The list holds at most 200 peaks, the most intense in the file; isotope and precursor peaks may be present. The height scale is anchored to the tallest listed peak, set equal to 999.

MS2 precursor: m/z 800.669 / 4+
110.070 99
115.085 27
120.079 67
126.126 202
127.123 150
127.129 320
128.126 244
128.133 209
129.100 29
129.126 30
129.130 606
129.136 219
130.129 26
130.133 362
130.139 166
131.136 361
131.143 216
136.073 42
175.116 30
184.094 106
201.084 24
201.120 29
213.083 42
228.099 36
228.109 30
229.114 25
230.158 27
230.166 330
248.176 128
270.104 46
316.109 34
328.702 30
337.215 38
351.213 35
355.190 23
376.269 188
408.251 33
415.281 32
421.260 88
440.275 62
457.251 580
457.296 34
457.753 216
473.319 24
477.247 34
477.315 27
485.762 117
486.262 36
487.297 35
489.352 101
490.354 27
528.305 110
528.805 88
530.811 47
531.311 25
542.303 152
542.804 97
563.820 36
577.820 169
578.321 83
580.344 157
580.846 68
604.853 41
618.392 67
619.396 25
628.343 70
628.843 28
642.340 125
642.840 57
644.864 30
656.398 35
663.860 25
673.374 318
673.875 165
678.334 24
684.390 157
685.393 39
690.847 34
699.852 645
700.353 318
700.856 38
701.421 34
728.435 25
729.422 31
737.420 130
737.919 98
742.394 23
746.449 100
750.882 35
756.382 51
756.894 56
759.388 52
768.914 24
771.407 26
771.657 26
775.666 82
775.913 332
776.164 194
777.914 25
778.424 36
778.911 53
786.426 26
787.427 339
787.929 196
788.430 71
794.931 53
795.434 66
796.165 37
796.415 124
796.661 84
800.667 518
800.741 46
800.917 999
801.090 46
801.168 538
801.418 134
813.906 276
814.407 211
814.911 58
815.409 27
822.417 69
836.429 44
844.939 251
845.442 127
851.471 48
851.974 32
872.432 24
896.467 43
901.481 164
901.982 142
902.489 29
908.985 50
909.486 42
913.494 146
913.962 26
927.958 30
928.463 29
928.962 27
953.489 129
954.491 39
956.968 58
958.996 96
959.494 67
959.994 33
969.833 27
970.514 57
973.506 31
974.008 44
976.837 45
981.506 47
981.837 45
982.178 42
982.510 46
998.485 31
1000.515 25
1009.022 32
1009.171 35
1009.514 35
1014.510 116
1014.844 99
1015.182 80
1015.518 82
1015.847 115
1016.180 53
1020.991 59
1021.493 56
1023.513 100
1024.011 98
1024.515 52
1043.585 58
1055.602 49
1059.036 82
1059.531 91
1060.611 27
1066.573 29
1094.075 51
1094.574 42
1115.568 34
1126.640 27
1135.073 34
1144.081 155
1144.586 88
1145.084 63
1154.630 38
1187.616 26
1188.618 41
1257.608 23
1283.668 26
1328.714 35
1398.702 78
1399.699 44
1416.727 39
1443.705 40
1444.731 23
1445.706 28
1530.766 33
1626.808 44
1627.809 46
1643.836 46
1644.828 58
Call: [+229.1629]-ARPFPDGLAEDIDK[+100.0160]GEVSARQELK[+229.1629], 90%
Modified residues: a TMT 6/10/11-plex tag on the N-terminus, succinylation on K14 and a TMT 6/10/11-plex tag on K24; Formula: C134[13C]8H229N35[15N]2O46; From protein: Elongation factor 2 (Eef2, P58252); Residues: 606-629; Organism: Mus musculus; Residues whose order the peaks leave open: A1-F4, P5-D6, A19-R20
Fragment ions:
* 376.269 = y1
* 489.352 = y2
* 618.392 = y3
* 746.449 = y4
* 487.297 = y6²⁺
* 1060.611 = y7
* 530.811 = y7²⁺
* 580.344 = y8²⁺
* 644.864 = y9²⁺
* 673.374 = y10²⁺
* 787.427 = y11²⁺
* 844.939 = y12²⁺
* 901.481 = y13²⁺
* 958.996 = y14²⁺
* 1023.513 = y15²⁺
* 1059.036 = y16²⁺
* 1115.568 = y17²⁺
* 1144.081 = y18²⁺
* 701.421 = b4
* 351.213 = b4²⁺
* 913.494 = b6
* 457.251 = b6²⁺
* 970.514 = b7
* 485.762 = b7²⁺
* 542.303 = b8²⁺
* 1154.630 = b9
* 577.820 = b9²⁺
* 1283.668 = b10
* 642.340 = b10²⁺
* 1398.702 = b11
* 699.852 = b11²⁺
* 1626.808 = b13
* 813.906 = b13²⁺
* 927.958 = b14²⁺
* 1020.991 = b16²⁺
* 728.435 = y4-H2O
* 729.422 = y4-NH3
* 1043.585 = y7-NH3
* 1328.714 = y10-NH3
* 778.424 = y11-H2O²⁺
* 778.911 = y11-NH3²⁺
* 836.429 = y12-NH3²⁺
* 1014.510 = y15-H2O²⁺
* 1135.073 = y18-H2O²⁺
* 440.275 = b2-NH3
* 684.390 = b4-NH3
* 896.467 = b6-NH3
* 953.489 = b7-NH3
* 477.247 = b7-NH3²⁺
* 1066.573 = b8-NH3
* 690.847 = b11-H2O²⁺
* 1126.640 = a9
* 796.165 = parent-H2O⁴⁺
* 796.415 = parent-NH3⁴⁺
* 800.667 = parent⁴⁺
* 201.084 = int(AE)
* 201.120 = int(DI-CO)
* 213.083 = int(PD)
* 229.114 = int(DI)
* 270.104 = int(PDG)
* 316.109 = int(AED)
* 120.079 = imm(F)
* 230.166 = intact tag
* 126.126 = reporter ion
* 127.123 = reporter ion
* 127.129 = reporter ion
* 128.126 = reporter ion
* 128.133 = reporter ion
* 129.126 = reporter ion
* 129.130 = reporter ion
* 129.136 = reporter ion
* 130.129 = reporter ion
* 130.133 = reporter ion
* 130.139 = reporter ion
* 131.136 = reporter ion
* 131.143 = reporter ion
* 457.753 = b6²⁺ 13C
* 486.262 = b7²⁺ 13C
* 490.354 = y2 13C
* 531.311 = y7²⁺ 13C
* 542.804 = b8²⁺ 13C
* 578.321 = b9²⁺ 13C
* 580.846 = y8²⁺ 13C
* 619.396 = y3 13C
* 642.840 = b10²⁺ 13C
* 673.875 = y10²⁺ 13C
* 685.393 = b4-NH3 13C
* 700.353 = b11²⁺ 13C
* 700.856 = b11²⁺ 13C2
* 787.929 = y11²⁺ 13C
* 788.430 = y11²⁺ 13C2
* 796.661 = parent-NH3⁴⁺ 13C
* 800.917 = parent⁴⁺ 13C
* 801.168 = parent⁴⁺ 13C2
* 801.418 = parent⁴⁺ 13C3
* 814.407 = b13²⁺ 13C
* 814.911 = b13²⁺ 13C2
* 815.409 = b13²⁺ 13C3
* 845.442 = y12²⁺ 13C
* 901.982 = y13²⁺ 13C
* 902.489 = y13²⁺ 13C2
* 928.463 = b14²⁺ 13C
* 928.962 = b14²⁺ 13C2
* 954.491 = b7-NH3 13C
* 959.494 = y14²⁺ 13C
* 959.994 = y14²⁺ 13C2
* 1021.493 = b16²⁺ 13C
* 1024.011 = y15²⁺ 13C
* 1024.515 = y15²⁺ 13C2
* 1059.531 = y16²⁺ 13C
* 1144.586 = y18²⁺ 13C
* 1145.084 = y18²⁺ 13C2
* 1399.699 = b11 13C
* 1627.809 = b13 13C

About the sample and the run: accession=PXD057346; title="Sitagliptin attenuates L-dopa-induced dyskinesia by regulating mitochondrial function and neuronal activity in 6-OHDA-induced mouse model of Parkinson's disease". This one is from Mus musculus. Sample conditions: run type: fraction series; material: striatum; mixed conditions: vehicle + L-dopa and sitagliptin + L-dopa; fraction: fraction 07. Cleaved with trypsin. Fragmentation by HCD; spectra measured on Orbitrap Exploris 240.